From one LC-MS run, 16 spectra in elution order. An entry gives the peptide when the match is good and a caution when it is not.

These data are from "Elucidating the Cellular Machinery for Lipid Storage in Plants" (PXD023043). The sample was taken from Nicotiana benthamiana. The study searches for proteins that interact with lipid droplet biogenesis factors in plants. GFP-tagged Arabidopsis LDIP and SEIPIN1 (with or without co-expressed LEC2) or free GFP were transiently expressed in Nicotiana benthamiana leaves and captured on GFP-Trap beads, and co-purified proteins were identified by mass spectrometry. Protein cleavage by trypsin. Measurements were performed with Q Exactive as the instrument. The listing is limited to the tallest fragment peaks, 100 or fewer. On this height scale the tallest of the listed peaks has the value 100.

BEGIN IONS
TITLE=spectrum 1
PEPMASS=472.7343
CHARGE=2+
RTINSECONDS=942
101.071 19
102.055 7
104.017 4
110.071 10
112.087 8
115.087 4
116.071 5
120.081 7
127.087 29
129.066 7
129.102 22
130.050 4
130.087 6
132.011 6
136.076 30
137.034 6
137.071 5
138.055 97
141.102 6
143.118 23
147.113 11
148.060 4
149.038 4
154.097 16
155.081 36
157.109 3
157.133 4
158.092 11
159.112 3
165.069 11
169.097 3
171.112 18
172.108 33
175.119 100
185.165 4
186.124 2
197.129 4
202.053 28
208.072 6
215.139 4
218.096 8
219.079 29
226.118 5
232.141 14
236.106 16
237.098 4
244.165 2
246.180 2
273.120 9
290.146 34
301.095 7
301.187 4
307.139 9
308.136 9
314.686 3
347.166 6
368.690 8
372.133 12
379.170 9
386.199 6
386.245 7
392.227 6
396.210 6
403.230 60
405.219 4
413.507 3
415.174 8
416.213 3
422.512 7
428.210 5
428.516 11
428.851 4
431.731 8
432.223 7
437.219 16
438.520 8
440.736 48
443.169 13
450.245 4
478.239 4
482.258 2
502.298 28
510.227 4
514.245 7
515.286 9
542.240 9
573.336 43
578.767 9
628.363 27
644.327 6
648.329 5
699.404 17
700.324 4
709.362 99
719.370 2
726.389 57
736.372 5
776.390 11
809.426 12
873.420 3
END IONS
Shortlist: unidentified

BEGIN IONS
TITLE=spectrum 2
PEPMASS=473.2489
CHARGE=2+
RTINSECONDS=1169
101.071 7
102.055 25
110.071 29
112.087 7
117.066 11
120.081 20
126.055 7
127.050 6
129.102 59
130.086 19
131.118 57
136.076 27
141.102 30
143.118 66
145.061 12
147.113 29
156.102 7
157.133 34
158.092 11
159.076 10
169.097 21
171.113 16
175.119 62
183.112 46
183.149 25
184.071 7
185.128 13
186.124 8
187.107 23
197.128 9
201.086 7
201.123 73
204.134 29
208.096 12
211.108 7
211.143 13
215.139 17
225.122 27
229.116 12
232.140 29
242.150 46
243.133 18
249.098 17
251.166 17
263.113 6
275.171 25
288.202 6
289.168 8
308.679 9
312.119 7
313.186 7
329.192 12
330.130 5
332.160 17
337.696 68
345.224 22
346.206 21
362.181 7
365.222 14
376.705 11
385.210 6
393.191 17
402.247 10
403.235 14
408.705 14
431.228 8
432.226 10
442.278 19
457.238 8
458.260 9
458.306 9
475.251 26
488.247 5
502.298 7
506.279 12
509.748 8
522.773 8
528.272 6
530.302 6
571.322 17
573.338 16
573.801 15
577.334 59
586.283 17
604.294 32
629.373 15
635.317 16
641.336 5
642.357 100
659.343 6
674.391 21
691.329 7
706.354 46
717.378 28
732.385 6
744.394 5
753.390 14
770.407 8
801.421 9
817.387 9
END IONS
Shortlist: unknown

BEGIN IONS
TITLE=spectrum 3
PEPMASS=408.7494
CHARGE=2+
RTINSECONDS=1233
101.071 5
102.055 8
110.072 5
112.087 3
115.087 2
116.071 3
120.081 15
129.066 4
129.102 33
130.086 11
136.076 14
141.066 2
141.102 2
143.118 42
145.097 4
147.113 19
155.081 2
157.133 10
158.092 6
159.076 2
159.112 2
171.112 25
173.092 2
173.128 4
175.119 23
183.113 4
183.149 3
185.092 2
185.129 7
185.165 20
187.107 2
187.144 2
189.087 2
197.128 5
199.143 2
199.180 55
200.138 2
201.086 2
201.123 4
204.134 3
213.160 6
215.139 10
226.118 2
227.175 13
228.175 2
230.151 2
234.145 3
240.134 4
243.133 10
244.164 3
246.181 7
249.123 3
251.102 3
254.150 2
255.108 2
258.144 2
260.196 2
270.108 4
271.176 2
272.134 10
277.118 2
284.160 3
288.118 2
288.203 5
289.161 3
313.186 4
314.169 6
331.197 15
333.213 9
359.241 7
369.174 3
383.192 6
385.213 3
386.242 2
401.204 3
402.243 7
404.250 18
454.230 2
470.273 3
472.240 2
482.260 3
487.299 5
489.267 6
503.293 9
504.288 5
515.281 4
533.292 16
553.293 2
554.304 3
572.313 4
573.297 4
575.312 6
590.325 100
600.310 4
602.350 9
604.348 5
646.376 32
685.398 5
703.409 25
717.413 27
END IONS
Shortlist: no peptide assigned

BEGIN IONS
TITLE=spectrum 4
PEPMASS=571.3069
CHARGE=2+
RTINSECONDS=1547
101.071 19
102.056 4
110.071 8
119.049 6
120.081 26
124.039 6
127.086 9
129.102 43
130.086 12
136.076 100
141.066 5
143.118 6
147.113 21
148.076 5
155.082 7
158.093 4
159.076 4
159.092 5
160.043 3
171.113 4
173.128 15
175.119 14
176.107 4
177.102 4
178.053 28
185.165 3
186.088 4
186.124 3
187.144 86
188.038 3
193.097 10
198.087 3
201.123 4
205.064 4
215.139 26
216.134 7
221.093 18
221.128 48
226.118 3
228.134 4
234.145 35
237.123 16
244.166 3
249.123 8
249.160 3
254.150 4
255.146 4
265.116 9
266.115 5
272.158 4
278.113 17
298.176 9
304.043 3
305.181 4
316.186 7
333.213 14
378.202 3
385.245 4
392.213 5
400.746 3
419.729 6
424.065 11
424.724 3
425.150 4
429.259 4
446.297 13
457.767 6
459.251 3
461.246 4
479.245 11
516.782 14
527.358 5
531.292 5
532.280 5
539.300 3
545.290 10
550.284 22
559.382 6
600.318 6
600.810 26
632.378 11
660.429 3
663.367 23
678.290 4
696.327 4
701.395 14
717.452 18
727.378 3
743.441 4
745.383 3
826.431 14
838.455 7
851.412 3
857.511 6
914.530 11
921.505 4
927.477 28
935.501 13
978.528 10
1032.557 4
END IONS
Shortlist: not identified

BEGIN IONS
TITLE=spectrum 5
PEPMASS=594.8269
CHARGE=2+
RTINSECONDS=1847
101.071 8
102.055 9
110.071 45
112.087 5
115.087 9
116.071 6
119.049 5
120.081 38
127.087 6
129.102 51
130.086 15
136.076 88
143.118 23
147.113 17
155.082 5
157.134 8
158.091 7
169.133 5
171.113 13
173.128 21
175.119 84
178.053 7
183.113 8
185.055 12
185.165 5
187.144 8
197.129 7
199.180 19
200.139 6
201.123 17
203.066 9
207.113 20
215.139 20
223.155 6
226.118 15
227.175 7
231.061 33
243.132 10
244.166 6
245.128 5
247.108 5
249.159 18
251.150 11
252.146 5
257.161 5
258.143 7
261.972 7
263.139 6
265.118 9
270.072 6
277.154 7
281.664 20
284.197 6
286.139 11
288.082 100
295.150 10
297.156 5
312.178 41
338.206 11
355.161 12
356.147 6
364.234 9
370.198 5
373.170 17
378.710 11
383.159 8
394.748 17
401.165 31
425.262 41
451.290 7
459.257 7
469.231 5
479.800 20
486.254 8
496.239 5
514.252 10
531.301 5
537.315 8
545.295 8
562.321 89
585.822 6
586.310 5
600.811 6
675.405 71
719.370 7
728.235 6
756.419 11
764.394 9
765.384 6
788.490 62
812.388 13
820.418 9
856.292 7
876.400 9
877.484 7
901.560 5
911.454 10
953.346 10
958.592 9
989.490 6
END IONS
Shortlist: unidentified

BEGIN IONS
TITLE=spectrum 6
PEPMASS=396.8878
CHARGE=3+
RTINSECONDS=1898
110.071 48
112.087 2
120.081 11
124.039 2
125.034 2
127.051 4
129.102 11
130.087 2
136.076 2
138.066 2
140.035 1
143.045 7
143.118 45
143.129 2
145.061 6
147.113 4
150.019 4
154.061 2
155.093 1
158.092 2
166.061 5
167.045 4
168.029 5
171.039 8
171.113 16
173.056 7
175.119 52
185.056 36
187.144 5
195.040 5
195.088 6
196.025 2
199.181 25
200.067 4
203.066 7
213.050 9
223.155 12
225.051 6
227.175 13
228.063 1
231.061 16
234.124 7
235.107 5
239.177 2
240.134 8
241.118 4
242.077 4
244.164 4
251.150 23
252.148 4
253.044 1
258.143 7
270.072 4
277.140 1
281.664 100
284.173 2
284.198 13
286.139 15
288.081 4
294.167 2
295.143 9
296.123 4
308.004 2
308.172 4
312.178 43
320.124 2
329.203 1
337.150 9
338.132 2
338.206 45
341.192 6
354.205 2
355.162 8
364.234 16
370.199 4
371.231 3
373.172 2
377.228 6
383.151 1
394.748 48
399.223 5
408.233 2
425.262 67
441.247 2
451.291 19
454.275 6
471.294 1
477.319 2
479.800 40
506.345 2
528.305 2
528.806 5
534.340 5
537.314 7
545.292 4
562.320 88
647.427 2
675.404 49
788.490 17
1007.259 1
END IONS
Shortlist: unknown

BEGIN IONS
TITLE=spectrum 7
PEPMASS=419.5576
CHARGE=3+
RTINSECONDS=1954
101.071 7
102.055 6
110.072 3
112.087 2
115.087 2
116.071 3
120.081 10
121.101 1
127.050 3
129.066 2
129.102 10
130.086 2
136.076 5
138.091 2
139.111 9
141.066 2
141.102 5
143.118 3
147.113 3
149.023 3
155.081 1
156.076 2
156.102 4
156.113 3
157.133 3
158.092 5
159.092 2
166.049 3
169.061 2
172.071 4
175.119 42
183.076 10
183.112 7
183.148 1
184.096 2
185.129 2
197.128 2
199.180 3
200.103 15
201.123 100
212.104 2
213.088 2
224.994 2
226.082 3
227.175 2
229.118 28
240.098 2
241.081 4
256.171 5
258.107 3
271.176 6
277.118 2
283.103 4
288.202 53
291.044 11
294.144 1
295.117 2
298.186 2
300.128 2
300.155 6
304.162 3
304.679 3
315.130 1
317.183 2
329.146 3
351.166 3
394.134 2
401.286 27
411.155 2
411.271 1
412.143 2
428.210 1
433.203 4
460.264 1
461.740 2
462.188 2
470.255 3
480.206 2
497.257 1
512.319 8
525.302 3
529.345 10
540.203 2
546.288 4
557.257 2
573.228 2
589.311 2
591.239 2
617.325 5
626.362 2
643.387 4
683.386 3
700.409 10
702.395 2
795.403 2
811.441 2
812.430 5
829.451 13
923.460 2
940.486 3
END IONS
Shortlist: none found

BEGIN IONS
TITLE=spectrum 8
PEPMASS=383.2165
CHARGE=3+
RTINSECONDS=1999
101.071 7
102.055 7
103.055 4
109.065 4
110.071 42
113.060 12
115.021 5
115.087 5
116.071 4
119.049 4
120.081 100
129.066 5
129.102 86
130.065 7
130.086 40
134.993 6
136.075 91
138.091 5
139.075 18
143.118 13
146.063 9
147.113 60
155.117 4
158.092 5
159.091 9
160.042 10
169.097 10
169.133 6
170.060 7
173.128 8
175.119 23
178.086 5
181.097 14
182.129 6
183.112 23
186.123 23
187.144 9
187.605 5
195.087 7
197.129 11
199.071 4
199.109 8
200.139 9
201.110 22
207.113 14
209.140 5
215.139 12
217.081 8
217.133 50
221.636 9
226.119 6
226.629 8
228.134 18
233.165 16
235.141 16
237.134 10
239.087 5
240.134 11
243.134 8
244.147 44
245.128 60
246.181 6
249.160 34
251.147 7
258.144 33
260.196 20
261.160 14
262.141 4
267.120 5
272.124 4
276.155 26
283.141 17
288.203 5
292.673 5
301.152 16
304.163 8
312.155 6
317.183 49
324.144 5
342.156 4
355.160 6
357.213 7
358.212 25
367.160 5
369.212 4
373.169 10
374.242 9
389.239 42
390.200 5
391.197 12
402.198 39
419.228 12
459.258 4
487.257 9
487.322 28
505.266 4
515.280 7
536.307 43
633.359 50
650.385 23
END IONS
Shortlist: unidentified

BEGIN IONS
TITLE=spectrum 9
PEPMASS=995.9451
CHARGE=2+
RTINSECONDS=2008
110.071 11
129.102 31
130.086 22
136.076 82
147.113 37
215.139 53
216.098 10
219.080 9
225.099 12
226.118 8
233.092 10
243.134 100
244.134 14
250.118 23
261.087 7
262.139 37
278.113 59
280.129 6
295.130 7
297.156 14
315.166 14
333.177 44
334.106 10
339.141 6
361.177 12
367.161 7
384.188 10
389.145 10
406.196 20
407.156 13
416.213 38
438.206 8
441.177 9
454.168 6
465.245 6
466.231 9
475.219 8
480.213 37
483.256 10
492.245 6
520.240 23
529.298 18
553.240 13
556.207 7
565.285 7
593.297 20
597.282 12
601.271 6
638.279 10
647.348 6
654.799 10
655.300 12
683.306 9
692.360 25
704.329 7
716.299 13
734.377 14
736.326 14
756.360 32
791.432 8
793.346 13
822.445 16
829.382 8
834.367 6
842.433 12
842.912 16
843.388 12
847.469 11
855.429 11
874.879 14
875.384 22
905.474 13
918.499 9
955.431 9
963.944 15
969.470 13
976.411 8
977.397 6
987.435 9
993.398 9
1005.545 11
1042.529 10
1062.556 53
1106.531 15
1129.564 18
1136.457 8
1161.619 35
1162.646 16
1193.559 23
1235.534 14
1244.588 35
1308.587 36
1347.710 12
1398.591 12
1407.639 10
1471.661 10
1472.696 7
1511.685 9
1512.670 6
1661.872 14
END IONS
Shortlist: unassigned

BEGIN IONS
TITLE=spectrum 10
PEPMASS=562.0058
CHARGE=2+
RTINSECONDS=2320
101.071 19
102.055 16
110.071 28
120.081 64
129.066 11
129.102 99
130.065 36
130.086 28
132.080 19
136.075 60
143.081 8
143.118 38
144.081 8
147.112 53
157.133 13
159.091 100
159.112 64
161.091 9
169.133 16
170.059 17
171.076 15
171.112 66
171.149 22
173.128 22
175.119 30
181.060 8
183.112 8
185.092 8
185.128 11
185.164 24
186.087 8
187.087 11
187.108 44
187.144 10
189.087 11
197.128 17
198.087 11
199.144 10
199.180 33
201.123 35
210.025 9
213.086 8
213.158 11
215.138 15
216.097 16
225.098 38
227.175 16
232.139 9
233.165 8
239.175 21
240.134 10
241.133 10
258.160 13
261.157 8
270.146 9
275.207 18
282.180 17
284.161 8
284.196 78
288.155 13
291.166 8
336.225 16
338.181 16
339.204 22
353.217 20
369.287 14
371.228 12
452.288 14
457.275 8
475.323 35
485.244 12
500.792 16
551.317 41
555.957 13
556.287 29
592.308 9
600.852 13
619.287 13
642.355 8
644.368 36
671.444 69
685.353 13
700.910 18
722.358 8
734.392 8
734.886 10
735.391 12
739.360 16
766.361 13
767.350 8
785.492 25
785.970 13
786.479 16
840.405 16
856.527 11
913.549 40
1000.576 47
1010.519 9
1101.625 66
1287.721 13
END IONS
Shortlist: unassigned

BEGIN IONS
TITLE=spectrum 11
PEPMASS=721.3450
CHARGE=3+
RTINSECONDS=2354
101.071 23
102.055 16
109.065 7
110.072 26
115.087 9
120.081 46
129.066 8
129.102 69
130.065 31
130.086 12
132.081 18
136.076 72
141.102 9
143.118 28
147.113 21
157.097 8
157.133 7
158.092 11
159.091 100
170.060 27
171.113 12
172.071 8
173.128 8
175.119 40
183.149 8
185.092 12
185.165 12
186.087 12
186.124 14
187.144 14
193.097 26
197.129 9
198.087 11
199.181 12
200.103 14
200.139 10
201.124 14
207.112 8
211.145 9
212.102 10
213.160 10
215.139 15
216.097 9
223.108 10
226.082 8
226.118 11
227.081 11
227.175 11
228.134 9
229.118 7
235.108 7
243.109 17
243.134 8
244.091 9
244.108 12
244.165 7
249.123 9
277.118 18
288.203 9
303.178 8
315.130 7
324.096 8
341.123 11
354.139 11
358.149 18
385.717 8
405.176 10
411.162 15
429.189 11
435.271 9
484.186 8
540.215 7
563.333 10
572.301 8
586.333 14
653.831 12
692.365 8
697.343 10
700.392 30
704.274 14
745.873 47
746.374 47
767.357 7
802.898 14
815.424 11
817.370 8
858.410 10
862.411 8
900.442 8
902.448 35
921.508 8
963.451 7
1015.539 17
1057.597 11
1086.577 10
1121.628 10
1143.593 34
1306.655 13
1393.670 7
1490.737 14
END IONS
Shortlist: unknown

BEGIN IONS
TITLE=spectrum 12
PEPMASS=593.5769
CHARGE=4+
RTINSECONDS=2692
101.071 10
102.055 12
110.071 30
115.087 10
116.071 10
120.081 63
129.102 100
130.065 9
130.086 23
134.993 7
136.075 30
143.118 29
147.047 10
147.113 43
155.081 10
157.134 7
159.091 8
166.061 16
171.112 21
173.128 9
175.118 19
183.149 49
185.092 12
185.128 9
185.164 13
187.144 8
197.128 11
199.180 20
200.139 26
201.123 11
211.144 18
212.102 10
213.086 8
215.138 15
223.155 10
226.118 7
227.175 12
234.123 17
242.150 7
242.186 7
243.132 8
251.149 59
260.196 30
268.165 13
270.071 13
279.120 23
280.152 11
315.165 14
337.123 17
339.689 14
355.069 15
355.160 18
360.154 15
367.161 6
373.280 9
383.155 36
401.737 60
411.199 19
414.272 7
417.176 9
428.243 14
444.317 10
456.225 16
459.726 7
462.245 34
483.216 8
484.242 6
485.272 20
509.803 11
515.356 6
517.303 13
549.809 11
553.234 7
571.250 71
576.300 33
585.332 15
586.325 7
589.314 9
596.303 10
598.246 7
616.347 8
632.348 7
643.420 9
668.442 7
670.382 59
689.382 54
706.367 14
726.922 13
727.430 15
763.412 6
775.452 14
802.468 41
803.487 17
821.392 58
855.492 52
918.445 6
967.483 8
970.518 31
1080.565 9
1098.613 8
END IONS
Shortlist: no peptide assigned

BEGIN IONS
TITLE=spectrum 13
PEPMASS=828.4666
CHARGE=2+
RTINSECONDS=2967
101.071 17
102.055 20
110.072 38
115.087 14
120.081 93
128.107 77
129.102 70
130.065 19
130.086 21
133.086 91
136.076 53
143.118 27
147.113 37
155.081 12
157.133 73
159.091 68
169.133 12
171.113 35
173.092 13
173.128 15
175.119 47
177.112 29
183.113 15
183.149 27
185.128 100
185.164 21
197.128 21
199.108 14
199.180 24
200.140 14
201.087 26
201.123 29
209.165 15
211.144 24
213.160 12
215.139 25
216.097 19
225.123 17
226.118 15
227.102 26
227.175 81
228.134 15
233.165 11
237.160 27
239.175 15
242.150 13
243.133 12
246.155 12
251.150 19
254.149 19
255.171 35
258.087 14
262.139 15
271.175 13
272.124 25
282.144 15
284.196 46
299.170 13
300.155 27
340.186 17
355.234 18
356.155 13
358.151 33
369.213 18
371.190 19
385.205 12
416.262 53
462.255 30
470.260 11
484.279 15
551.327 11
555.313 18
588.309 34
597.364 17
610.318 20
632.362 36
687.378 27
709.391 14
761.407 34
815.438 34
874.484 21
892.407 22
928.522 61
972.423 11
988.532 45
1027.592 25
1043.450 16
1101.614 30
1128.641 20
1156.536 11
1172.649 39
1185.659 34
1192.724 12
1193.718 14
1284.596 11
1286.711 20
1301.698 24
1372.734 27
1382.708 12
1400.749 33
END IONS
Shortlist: not identified

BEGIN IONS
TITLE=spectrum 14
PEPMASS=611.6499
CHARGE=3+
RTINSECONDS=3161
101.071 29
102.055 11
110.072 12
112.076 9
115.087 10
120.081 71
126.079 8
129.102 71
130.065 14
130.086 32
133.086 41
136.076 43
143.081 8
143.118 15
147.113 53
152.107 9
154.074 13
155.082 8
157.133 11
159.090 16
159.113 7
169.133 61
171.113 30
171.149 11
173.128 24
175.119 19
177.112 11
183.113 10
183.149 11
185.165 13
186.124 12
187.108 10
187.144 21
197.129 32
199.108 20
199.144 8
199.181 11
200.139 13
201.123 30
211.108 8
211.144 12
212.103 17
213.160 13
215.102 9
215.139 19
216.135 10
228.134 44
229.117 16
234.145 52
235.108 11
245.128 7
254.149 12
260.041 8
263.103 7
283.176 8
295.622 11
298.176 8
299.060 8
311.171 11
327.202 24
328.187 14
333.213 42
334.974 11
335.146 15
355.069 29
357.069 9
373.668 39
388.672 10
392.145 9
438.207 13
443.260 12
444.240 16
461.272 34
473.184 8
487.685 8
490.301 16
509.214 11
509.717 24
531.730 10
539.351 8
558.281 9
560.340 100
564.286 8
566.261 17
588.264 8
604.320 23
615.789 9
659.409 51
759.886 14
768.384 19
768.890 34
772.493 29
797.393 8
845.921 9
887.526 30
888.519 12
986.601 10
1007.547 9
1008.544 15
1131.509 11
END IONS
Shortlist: unidentified

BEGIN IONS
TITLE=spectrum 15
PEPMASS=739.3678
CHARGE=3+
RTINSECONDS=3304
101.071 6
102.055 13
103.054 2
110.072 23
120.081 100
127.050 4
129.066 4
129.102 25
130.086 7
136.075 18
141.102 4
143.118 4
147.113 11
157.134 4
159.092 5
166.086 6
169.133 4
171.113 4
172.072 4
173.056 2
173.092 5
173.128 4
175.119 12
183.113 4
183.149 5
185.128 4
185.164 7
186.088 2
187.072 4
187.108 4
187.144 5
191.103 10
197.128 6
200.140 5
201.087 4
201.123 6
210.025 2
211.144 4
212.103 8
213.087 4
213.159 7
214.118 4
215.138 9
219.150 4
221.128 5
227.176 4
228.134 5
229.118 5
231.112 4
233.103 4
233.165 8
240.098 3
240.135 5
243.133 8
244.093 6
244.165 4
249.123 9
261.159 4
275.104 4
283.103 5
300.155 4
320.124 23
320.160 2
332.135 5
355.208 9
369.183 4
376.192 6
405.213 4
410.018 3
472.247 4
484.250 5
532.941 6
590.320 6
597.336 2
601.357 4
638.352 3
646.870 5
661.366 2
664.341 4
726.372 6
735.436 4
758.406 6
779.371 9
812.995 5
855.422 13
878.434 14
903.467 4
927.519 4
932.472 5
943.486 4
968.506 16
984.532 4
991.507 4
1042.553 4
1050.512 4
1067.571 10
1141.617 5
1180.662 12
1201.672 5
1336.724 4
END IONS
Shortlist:
1) DGFVIGEGSGVMVLEELEHAK (near certain, 99%)
Matched intensity: 41%
Matched peaks: 147.11 (y1) | 355.21 (y3) | 484.25 (y4) | 597.34 (y5) | 726.37 (y6) | 855.42 (y7) | 968.51 (y8) | 1067.57 (y9) | 173.06 (b2) | 320.12 (b3) | 129.10 (y1-18) | 130.09 (y1-17) | 200.14 (y2-18) | 201.12 (y2-17) | 244.09 (int GEG) | 300.16 (int IGE) | 102.06 (immonium E) | 110.07 (immonium H) | 120.08 (immonium F)

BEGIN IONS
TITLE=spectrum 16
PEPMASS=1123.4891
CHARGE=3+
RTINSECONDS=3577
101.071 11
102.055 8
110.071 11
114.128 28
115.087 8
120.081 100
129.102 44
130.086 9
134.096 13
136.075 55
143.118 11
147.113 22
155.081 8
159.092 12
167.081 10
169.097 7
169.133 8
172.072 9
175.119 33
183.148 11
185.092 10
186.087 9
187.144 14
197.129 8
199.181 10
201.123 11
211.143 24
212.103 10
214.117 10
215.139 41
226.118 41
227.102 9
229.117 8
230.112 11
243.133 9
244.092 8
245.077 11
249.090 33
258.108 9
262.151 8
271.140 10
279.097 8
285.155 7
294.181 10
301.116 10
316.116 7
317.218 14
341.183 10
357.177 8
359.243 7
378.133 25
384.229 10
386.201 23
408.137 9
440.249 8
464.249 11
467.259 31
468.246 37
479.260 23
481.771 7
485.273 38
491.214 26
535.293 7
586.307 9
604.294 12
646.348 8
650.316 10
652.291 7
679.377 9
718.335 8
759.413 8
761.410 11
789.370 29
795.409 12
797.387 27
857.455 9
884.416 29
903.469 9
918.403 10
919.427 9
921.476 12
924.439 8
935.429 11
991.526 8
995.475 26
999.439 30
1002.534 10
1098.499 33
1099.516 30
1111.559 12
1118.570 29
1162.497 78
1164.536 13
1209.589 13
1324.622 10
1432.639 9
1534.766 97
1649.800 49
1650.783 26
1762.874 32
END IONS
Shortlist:
1) M[Oxidation]TELLNAEGQDFFTSYDEVYDSFDAM[Oxidation]GLK (near certain, 99%)
Matched intensity: 36%
Matched peaks: 147.11 (y1) | 317.22 (y3) | 464.25 (y4) | 535.29 (y5) | 650.32 (y6) | 797.39 (y7) | 884.42 (y8) | 999.44 (y9) | 1162.50 (y10) | 249.09 (b2) | 378.13 (b3) | 491.21 (b4) | 604.29 (b5) | 718.34 (b6) | 789.37 (b7) | 129.10 (y1-18) | 130.09 (y1-17) | 1098.50 (y10-64) | 185.09 (b2-64) | 258.11 (int AEG) | 301.12 (int GQD) | 408.14 (int YDE) | 101.07 (immonium Q) | 102.06 (immonium E) | 120.08 (immonium F) | 136.08 (immonium Y)